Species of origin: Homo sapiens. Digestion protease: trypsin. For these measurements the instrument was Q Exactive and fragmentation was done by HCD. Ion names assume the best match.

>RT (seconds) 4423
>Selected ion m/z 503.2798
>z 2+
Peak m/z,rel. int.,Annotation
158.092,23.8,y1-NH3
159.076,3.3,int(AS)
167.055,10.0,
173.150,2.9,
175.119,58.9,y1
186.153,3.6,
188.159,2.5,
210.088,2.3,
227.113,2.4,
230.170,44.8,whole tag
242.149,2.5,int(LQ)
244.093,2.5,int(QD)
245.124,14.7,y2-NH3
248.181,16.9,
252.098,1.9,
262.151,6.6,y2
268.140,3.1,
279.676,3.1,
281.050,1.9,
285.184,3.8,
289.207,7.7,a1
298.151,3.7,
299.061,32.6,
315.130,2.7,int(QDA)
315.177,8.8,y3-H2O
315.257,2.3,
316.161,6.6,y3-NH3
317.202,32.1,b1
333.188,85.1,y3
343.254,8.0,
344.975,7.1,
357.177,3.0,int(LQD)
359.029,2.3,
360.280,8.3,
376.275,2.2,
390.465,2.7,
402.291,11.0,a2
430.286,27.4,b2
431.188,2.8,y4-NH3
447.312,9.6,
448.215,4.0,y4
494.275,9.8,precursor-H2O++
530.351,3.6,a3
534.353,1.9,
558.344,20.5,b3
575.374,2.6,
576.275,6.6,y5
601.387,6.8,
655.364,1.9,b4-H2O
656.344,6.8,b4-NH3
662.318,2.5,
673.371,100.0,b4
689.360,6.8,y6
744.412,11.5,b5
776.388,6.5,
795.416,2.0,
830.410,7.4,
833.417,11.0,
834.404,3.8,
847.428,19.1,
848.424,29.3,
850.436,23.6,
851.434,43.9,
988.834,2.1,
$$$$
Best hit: (+229.16)-SLQDASR
ID confidence: firm
Close rivals: none close
Chemical formula: C38[13C]4H73N12[15N]O15
Monoisotopic mass: 1004.5454 Da
Mass error: -0.3 ppm
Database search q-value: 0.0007
Source protein: Pre-B-cell leukemia transcription factor-interacting protein 1 (PBXIP1, Q96AQ6)
Location: 415-421
Taxon: Homo sapiens